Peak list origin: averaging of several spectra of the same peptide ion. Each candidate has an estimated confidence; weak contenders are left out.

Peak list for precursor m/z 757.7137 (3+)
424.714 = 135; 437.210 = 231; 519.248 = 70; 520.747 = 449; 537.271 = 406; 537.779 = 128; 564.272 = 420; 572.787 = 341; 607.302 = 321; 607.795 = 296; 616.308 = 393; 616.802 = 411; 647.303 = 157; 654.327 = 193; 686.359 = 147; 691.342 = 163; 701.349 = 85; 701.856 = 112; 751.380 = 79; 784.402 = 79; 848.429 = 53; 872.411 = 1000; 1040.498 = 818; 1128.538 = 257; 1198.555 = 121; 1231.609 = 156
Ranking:
1. QPHPPPPPPQASPAPAGGATQDR, 0.90
PTMs: none
Chemical formula: C99H151N31O31
Bonds covered: 10 of 22
Ions assigned: b8(2+) 424.714; y4 519.248; y11(2+) 520.747; b10(2+) 537.271; b10(2+) isotope 537.779; y12(2+) 564.272; b11(2+) 572.787; b12-H2O(2+) 607.302; b12-NH3(2+) 607.795; b12(2+) 616.308; b12(2+) isotope 616.802; y6 647.303; b6 654.327; b14-H2O(2+) 691.342; b7 751.380; b16(2+) 784.402; b8 848.429; y9 872.411; y11 1040.498; y13 1198.555; b12 1231.609

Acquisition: Sample organism: Zea mays. Fragmentation method: CID.